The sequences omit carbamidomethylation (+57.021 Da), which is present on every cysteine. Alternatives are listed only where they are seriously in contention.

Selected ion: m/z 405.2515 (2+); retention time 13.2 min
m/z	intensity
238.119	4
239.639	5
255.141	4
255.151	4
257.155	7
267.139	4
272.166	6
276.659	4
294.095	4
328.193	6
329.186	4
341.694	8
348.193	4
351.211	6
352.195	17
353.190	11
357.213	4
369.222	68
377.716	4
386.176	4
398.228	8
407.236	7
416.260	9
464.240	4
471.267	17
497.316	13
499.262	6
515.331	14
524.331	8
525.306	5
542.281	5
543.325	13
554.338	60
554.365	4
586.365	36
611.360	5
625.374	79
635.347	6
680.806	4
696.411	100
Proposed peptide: IAAGKPPR
How sure: 99%
Modifications: none | Elemental formula: C36H64N12O9 | Matched intensity: 60% | Bonds covered: 5 of 7 | Organism: Caulobacter vibrioides | Cleavage: one end was not made by the enzyme | Stretches of unproven order: P6-R8
Identified fragments:
238.119	4	unknown
239.639	5	unknown
255.141	4	y2-NH3
255.151	4	unknown
257.155	7	unknown
267.139	4	unknown
272.166	6	unknown
276.659	4	unknown
294.095	4	unknown
328.193	6	unknown
329.186	4	unknown
341.694	8	unknown
348.193	4	unknown
351.211	6	y3-H2O
352.195	17	y3-NH3
353.190	11	unknown
357.213	4	unknown
369.222	68	y3
377.716	4	unknown
386.176	4	unknown
398.228	8	unknown
407.236	7	unknown
416.260	9	unknown
464.240	4	unknown
471.267	17	unknown
497.316	13	y4
499.262	6	unknown
515.331	14	unknown
524.331	8	unknown
525.306	5	unknown
542.281	5	unknown
543.325	13	unknown
554.338	60	y5
554.365	4	unknown
586.365	36	unknown
611.360	5	unknown
625.374	79	y6
635.347	6	unknown
680.806	4	unknown
696.411	100	y7

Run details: Sample source (organism): Caulobacter vibrioides NA1000. Sample details: strain: NA1000; medium: PYE. The peptides come from proteins digested with trypsin. MS used: timsTOF Pro.